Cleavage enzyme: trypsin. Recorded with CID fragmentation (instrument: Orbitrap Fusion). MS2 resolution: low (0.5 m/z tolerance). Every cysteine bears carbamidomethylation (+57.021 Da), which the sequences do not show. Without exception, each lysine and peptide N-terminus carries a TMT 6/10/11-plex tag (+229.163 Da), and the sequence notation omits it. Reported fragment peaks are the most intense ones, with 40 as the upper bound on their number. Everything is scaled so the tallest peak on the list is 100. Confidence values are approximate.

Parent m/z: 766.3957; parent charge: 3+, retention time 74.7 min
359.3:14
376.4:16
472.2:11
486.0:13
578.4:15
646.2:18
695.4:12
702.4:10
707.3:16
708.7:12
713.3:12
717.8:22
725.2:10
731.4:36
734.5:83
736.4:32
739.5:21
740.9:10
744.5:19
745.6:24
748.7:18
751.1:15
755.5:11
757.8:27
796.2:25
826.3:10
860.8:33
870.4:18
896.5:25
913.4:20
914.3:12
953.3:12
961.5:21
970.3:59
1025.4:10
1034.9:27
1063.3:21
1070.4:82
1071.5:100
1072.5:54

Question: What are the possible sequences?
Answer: EISSPARPCSFEEAMK
Confidence: secure

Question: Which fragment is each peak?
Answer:
472.2  b2+
486.0  b7++
578.4  y3+
646.2  b4+
707.3  y4+
731.4  b11++
796.2  b6-H2O+ or b12++
826.3  y12++
860.8  b13++
913.4  y14++
961.5  b15++
970.3  b7+ or y15++
1070.4  y7+

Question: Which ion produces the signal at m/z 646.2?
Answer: m/z 646.2 is assigned as b4+, that is, the first 4 residues (EISS), charge 1+.